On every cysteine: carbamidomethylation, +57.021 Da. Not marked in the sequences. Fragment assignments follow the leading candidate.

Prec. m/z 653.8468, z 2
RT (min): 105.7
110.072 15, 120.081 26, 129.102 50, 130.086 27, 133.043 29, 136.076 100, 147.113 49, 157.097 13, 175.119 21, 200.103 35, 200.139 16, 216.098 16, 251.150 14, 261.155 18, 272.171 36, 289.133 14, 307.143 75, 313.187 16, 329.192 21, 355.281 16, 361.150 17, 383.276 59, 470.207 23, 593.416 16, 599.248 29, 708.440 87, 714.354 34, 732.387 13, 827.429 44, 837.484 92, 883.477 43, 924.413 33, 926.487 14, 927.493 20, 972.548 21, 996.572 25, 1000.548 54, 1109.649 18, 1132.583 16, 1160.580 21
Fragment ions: y1 (147.11), y2 (307.14), y3 (470.21), y4 (599.25), y7 (924.41), b3 (383.28), b5 (593.42), b6 (708.44), b7 (837.48), b8 (1000.55), b9 (1160.58), y1-H2O (129.10), y1-NH3 (130.09), y2-H2O (289.13), a3 (355.28), a8 (972.55), a9 (1132.58), immonium C(cam) (133.04), immonium Y (136.08)
Assignment: RLIPIDEYCK
Reliability: very strong
Next best: none in contention
Molecular formula: C58H95N15O17S; Monoisotopic mass: 1305.6751 Da; Mass error: +3.0 ppm; Matched intensity: 63%; From protein: SH3 and PX domain-containing protein 2B (SH3PXD2B, A1X283); Protein positions: 94-103; Taxon: Homo sapiens; Order not shown by the fragments: R1-I3, P4-I5

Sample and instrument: In terms of species, the sample is from Homo sapiens. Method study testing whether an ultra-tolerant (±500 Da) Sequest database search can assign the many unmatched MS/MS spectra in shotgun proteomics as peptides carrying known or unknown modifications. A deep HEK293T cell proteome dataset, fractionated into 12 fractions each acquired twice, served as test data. Protease for the digest: trypsin. Fragmentation mode: HCD.